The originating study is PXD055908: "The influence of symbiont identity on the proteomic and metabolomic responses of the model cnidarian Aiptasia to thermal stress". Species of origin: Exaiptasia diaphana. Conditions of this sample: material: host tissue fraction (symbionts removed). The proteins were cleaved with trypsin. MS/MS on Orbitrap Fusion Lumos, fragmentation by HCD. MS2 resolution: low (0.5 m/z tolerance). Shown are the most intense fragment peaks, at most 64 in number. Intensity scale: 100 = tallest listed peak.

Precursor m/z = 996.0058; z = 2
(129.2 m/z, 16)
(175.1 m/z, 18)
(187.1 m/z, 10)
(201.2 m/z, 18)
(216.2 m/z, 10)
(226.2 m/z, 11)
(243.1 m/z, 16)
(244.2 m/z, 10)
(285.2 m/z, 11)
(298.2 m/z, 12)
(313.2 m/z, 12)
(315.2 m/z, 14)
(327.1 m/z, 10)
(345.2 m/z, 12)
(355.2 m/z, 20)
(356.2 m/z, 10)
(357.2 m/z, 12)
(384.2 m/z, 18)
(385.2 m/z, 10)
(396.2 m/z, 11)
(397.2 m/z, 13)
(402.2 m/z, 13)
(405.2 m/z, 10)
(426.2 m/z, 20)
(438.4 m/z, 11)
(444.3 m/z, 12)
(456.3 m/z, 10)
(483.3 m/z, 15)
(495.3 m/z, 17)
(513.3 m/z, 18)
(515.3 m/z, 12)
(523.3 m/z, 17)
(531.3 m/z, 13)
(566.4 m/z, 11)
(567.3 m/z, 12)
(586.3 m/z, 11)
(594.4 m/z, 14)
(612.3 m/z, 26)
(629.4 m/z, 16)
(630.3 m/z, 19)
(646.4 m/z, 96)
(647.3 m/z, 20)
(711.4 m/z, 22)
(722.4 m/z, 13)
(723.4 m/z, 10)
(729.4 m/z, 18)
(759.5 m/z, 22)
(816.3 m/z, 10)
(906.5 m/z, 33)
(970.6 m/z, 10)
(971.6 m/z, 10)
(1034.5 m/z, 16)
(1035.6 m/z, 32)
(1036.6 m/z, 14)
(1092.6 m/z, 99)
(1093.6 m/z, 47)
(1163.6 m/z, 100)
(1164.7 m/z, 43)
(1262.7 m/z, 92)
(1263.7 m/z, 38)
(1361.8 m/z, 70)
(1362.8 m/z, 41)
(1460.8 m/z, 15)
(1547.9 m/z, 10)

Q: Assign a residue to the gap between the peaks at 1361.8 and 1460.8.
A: The gap is 99.0, which matches valine (V), residue mass 99.1.

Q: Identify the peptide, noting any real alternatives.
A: EVSGASVVVAGEFLPGSTER
Match probability: 99%

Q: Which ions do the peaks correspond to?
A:
y1: 175.1
y3: 405.2
y6: 646.4
y7: 759.5
y8: 906.5
y9: 1035.6
y10: 1092.6
y11: 1163.6
y12: 1262.7
y13: 1361.8
y14: 1460.8
y15: 1547.9
b5: 444.3
b6: 531.3
b7: 630.3
b8: 729.4
y6-NH3: 629.4
b3-H2O: 298.2
b4-H2O: 355.2
b5-H2O: 426.2
b6-H2O: 513.3
b7-H2O: 612.3
b8-H2O: 711.4
a2: 201.2
a4: 345.2
y6 M+1: 647.3
y9 M+1: 1036.6
y10 M+1: 1093.6
y11 M+1: 1164.7
y12 M+1: 1263.7
y13 M+1: 1362.8

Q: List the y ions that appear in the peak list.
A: y1, y3, y6, y7, y8, y9, y10, y11, y12, y13, y14 and y15.

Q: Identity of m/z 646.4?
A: For m/z 646.4, the assignment is y6: the last 6 residues (PGSTER), charge 1+.